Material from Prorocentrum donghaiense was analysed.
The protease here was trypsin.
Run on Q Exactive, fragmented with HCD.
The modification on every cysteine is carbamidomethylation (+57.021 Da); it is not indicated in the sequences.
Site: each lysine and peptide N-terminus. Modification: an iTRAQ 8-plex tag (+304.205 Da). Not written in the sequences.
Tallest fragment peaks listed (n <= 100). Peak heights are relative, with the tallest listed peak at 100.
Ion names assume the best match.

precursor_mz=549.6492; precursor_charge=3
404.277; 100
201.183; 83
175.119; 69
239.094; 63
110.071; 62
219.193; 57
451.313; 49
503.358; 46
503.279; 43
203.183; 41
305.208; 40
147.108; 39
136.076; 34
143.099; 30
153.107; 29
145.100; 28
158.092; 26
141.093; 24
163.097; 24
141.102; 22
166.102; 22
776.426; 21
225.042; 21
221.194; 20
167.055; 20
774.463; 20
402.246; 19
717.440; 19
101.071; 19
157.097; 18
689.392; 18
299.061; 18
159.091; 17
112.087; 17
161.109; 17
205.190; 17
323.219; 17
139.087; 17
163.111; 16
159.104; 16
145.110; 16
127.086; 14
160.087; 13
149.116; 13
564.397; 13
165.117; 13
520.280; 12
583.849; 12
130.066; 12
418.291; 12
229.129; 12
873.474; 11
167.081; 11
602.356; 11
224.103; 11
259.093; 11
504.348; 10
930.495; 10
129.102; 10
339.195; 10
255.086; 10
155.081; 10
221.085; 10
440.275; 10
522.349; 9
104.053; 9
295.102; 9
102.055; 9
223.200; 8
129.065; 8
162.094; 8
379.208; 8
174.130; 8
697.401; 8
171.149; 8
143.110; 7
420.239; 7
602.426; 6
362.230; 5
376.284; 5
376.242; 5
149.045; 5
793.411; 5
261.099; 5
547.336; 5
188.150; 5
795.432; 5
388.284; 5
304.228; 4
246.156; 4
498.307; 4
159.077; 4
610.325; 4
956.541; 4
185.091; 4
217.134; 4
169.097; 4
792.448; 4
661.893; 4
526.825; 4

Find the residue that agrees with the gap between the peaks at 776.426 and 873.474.
Gap of 97.048 observed, consistent with residue mass 97.053 for proline (P).

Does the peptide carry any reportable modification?
Negative.

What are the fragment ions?
y1+ (175.119), y2+ (246.156), y4+ (402.246), y6+ (602.356), y7+ (689.392), y8+ (776.426), y9+ (873.474), y10+ (930.495), b1+ (404.277), b2+ (503.358), b3+ (602.426), b4+ (717.440), b5+ (774.463), y1-NH3+ (158.092), y2-NH3+ (229.129), a1+ (376.284), immonium R-NH3 (112.087)

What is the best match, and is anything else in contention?
VVVDGPSSVTGVAR
Conf.: 0.99
Other possibilities: none close